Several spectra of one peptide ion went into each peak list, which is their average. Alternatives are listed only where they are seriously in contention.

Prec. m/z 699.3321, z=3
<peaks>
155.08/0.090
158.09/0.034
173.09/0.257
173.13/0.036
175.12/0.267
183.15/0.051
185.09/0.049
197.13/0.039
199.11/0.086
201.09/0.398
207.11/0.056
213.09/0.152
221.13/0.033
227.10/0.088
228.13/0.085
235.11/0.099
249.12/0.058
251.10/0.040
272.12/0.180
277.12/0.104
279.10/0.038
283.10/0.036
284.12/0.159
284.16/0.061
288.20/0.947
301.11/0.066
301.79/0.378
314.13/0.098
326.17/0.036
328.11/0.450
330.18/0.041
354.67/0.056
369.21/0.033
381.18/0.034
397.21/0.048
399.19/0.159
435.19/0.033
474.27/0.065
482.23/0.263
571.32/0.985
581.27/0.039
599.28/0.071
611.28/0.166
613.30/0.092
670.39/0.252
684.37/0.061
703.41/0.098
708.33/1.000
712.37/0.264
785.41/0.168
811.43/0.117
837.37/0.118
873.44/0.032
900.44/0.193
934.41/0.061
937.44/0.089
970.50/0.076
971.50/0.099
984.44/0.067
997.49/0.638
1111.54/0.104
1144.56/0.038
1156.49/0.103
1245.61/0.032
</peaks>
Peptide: AEAYSESLTFPDDVPADLR
Confidence: firm
Other contenders: none found
Formula: C92H138N22O34; Calculated mass: 2094.9746 Da; Bond coverage: 13 of 18; Order not fixed by the main ion series: A1-E2, S5-L8, A16-D17
Fragment matches:
571.32  y5
288.20  y2
997.49  y9
328.11  internal PDD
201.09  b2
175.12  y1
173.09  a2
670.39  y6
900.44  y8
272.12  b3
785.41  y7
284.12  internal PAD
213.09  internal PD
235.11  internal AY
474.27  y4
934.41  b9-H2O
249.12  internal TF
207.11  internal AY-CO
185.09  internal PD-CO
397.21  internal PADL
251.10  internal YS
197.13  internal VP
1144.56  y10
158.09  y1-NH3
221.13  internal TF-CO
435.19  b4
1245.61  y11

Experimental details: The sample is from Escherichia coli. The peptide ions were fragmented by HCD.